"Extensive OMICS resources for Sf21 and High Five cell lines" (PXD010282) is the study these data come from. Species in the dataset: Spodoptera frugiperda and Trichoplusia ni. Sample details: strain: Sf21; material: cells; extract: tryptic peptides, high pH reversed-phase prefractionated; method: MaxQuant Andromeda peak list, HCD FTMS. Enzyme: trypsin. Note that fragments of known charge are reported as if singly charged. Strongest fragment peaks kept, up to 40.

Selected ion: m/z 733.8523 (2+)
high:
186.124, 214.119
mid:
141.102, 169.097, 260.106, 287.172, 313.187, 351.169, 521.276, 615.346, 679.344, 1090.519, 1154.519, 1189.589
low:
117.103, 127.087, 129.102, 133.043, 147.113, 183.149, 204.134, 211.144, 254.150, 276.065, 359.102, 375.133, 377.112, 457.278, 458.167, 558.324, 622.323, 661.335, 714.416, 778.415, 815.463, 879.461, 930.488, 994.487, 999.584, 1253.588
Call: NVVC(cam)DTVGTGIM(ox)GK (99%)
Mods: carbamidomethylation on C4 and oxidation on M12
Calculated mass: 1465.6905 Da
Precursor error: -0.3 ppm
Intensity explained: 89%
Bonds covered: 11 of 13
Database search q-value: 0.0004
From protein: phosphoinositide 5-phosphatase (LOC118273109, A0A2H1VXR7)
Position in protein: 295-308
Precursor neutral mass: 1465.690 Da
Stretches of unproven order: N1-V2, G10-I11
Peak annotations: 147.113 = y1 +K; 204.134 = y2 +G; 351.169 = y3 +M(ox); 521.276 = y5 +GI; 622.323 = y6 +T; 679.344 = y7 +G; 778.415 = y8 +V; 879.461 = y9 +T; 994.487 = y10 +D; 1154.519 = y11 +C(cam); 1253.588 = y12 +V; 214.119 = b2 +NV; 313.187 = b3 +V; 129.102 = y1-H2O; 287.172 = y3-CH4SO; 457.278 = y5-CH4SO; 558.324 = y6-CH4SO; 615.346 = y7-CH4SO; 661.335 = y7-H2O; 714.416 = y8-CH4SO; 815.463 = y9-CH4SO; 930.488 = y10-CH4SO; 1090.519 = y11-CH4SO; 1189.589 = y12-CH4SO; 186.124 = a2; 260.106 = internal VC(cam); 276.065 = internal C(cam)D; 359.102 = internal C(cam)DT-H2O; 375.133 = internal VC(cam)D; 377.112 = internal C(cam)DT; 133.043 = C(cam) immonium